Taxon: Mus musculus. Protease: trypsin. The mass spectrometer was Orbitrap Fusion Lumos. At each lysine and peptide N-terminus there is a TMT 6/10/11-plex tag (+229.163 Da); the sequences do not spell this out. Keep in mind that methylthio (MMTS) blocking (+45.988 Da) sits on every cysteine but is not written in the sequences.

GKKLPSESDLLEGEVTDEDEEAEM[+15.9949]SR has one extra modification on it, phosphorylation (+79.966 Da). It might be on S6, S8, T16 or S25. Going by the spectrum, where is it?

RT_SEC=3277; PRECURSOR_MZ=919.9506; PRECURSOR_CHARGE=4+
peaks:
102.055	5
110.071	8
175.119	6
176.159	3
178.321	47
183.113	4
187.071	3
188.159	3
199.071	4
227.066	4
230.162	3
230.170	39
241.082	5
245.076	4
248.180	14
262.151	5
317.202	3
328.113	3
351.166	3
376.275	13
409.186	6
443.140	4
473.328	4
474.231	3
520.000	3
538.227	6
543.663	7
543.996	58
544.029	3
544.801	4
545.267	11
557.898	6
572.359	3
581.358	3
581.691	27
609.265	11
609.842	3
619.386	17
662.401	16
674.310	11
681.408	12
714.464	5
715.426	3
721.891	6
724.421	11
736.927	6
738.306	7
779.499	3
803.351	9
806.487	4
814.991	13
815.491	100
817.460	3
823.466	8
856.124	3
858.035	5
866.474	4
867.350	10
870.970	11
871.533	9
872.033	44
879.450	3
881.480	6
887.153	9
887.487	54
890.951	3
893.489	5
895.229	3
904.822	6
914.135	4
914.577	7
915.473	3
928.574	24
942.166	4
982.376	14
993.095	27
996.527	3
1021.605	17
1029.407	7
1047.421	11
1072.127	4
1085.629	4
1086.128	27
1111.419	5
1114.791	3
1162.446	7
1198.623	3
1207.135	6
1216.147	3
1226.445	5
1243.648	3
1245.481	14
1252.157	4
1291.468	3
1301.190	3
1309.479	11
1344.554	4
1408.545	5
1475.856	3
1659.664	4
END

On the basis of b9(3+) at 543.996, b9(2+) at 815.491 and b10(2+) at 872.033, the site that fits is T16, not S8. T16, not S25, is consistent with y5 at 609.265, y7 at 867.350 and y8 at 982.376. A modification at T16 accounts for b9(3+) at 543.996, b9(2+) at 815.491 and b10(2+) at 872.033, whereas one at S6 does not. T16 carries the modification: GKKLPSESDLLEGEVT[+79.9663]DEDEEAEM[+15.9949]SR.

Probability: 0.99
Fragment ions: y1 175.119 | y2 262.151 | y3 409.186 | y4 538.227 | y5 609.265 | y6 738.306 | y7 867.350 | y8 982.376 | y9 1111.419 | y10 1226.445 | b4 1114.791 | b4(2+) 557.898 | b7(2+) 714.464 | b9(2+) 815.491 | b9(3+) 543.996 | b10(2+) 872.033 | b10(3+) 581.691 | b11(2+) 928.574 | b11(3+) 619.386 | b12(2+) 993.095 | b12(3+) 662.401 | b13(2+) 1021.605 | b13(3+) 681.408 | b14(2+) 1086.128 | b14(3+) 724.421 | b17(3+) 856.124 | y4-CH4SO 474.231 | y5-CH4SO 545.267 | y6-CH4SO 674.310 | y7-CH4SO 803.351 | y9-CH4SO 1047.421 | y10-CH4SO 1162.446 | y11-H3PO4 1309.479 | y12-H3PO4 1408.545 | b9-H2O(2+) 806.487 | internal EG 187.071 | internal DE-H2O 227.066 | internal DE 245.076 | E immonium 102.055 | intact tag 230.170